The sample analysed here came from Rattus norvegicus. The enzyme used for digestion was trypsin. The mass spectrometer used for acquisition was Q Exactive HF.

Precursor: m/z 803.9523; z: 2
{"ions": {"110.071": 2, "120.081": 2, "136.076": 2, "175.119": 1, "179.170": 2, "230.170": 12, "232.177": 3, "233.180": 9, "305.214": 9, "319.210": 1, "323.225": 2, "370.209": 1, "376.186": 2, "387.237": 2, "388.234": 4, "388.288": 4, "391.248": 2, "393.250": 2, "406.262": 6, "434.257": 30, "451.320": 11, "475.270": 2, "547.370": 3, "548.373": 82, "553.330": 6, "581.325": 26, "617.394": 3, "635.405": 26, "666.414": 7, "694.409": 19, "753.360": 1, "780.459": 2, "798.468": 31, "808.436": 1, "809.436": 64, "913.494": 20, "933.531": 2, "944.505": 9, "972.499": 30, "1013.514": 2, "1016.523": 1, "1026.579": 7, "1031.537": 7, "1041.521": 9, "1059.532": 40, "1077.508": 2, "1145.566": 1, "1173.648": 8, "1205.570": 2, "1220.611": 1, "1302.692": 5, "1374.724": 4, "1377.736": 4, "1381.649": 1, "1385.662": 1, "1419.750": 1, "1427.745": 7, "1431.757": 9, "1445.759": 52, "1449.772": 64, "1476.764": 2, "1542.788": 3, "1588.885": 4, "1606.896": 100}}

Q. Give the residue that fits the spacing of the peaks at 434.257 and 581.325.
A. The observed gap, 147.068, agrees with the residue mass of phenylalanine (F), 147.068.

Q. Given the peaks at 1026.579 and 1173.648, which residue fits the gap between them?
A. Delta = 147.069; match: phenylalanine (F) (residue mass 147.068).

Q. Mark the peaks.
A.
451.320	y1 +K(+304.21)
548.373	y2 +P
635.405	y3 +S
798.468	y4 +Y
913.494	y5 +D
1026.579	y6 +I
1173.648	y7 +F
434.257	b1 +(+304.21)-E
581.325	b2 +F
694.409	b3 +I
809.436	b4 +D
972.499	b5 +Y
1059.532	b6 +S
617.394	y3-H2O
780.459	y4-H2O
1041.521	b6-H2O
406.262	a1
553.330	a2
666.414	a3
944.505	a5
1031.537	a6
1606.896	precursor
376.186	int FID
120.081	Imm-F
136.076	Imm-Y
305.214	intact tag

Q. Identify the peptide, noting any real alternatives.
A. (+304.21)-EFIDYSPK(+304.21)
Estimated confidence: 0.99

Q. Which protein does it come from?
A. NADH dehydrogenase [ubiquinone] 1 beta subcomplex subunit 5, mitochondrial (Ndufb5, D4A565), residues 219 to 226.

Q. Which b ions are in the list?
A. b1, b2, b3, b4, b5 and b6.

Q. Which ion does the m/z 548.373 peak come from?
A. The signal at m/z 548.373 is annotated y2: the last 2 residues (PK), charge 1+.